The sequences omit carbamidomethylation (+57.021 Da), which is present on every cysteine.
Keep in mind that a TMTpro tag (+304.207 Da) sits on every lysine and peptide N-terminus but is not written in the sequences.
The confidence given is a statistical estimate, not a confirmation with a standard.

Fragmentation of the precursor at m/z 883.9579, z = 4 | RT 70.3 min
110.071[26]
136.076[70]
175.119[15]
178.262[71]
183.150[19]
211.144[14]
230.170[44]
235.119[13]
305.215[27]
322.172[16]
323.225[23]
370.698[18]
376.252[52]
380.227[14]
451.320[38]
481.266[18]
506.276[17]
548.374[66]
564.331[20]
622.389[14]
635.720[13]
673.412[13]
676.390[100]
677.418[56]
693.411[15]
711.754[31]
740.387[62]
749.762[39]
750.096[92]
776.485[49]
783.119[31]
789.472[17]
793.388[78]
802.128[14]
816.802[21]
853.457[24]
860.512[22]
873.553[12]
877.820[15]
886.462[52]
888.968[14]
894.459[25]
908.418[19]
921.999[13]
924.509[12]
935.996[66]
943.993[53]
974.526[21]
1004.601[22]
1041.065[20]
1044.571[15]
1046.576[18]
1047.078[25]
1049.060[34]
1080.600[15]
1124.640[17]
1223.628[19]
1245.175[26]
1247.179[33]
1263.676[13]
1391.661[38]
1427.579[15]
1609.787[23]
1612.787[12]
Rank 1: TTGIVLDSGDGVTHNVP(ox)IYEGYALPHAIM(ox)R
Reliability: possible
Next best: TTGIVLDSGDGVTH(ox)NVPIYEGYALPHAIM(ox)R, unlikely
The peaks do not settle the modification site.
Assignments, assuming the first:
* 110.071 = immonium H
* 136.076 = immonium Y
* 175.119 = y1
* 305.215 = intact tag
* 322.172 = y5^2+
* 370.698 = y6^2+
* 506.276 = y4
* 564.331 = b3
* 676.390 = y6-CH4SO
* 677.418 = b4
* 740.387 = y6
* 776.485 = b5
* 789.472 = y7-CH4SO
* 860.512 = y8-CH4SO
* 886.462 = b15^2+
* 924.509 = y8
* 935.996 = b16^2+
* 1004.601 = b7
* 1049.060 = b18^2+
* 1080.600 = y10-CH4SO
* 1223.628 = b21^2+
* 1263.676 = b10

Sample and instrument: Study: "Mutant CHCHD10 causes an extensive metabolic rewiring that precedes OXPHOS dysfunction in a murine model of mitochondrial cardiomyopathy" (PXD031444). The sample derives from Mus musculus. Protein cleavage by trypsin. Data were collected with HCD fragmentation on Orbitrap Fusion Lumos.